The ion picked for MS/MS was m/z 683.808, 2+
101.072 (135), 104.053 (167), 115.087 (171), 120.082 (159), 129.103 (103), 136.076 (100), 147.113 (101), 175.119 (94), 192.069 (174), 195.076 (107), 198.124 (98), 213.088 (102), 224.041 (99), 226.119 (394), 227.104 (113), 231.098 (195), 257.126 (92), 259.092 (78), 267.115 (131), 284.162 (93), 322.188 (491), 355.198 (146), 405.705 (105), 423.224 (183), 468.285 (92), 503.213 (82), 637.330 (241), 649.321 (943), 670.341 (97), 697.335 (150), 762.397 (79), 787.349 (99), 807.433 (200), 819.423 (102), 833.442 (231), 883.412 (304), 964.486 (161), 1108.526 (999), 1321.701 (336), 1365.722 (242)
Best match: EEPQWM[Oxidation]LDFR
P(correct): 99%
Modifications: oxidation on M6
Formula: C61H87N15O19S
Theoretical neutral mass: 1365.6023 Da
Explained intensity: 36%
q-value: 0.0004
Neutral mass: 1365.601 Da
Order taken from the database: P3-Q4, M6-D8
Fragment ions:
101.072	immonium Q
104.053	immonium M
120.082	immonium F
175.119	y1
231.098	a2
259.092	b2
322.188	y2
697.335	y5
787.349	int(PQWM[Oxidation]LD)
883.412	y6
1108.526	y8

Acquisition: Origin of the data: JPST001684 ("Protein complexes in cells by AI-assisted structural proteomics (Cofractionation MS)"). Sample origin: Bacillus subtilis subsp. subtilis str. 168. Sample details: strain: 168. The peptides result from digestion with trypsin. Instrument = Q Exactive.